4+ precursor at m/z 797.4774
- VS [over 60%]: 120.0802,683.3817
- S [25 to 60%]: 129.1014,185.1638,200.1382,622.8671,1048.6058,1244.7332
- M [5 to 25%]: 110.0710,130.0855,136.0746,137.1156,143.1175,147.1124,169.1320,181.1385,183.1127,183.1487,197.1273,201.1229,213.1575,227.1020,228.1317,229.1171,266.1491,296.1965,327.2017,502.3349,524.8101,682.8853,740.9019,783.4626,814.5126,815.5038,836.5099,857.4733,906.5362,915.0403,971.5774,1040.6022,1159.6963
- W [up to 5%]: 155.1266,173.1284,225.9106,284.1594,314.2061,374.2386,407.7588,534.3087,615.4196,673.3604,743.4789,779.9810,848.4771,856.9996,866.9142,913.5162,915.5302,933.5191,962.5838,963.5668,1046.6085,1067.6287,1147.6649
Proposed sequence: LVNLQHLDLLNNKLVTLPVSFAQLKNLK at M+1
P(correct): 0.90
Close rivals: nothing close
Calculated mass: 3184.8700 Da
Species: Homo sapiens
Neutral mass: 3185.880 Da (M+1 peak)
Residues the ladder does not order: L1-V2, L4-D8, N11-T16, S20-F21, N26-L27
Ions assigned: 110.0710 H immonium; 120.0802 F immonium; 129.1014 y(1)-H2O; 130.0855 y(1)-NH3; 147.1124 y(1); 169.1320 internal PV-CO; 173.1284 internal VT-CO; 183.1127 internal VT-H2O; 185.1638 a(2); 197.1273 internal PV; 200.1382 internal NL-CO; 201.1229 internal VT; 213.1575 b(2); 228.1317 internal NL; 229.1171 internal LD; 266.1491 internal PVS-H2O; 284.1594 internal PVS; 296.1965 internal LVT-H2O; 314.2061 internal LVT; 327.2017 b(3); 374.2386 y(3); 407.7588 y(7)²⁺; 502.3349 y(4); 524.8101 y(9)²⁺; 615.4196 y(5); 622.8671 y(11)²⁺; 743.4789 y(6); 814.5126 y(7); 906.5362 b(16)-NH3²⁺; 915.0403 b(16)²⁺; 933.5191 b(8); 962.5838 b(17)-H2O²⁺; 971.5774 b(17)²⁺; 1046.6085 b(9); 1048.6058 y(9); 1147.6649 y(10); 1159.6963 b(10); 1244.7332 y(11)

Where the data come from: In terms of species, the sample is from Homo sapiens. Recorded for this sample: material: primary proximal tubular epithelial cells; method: SILAC spike-in (heavy reference), Q Exactive. The spectra were recorded with HCD fragmentation.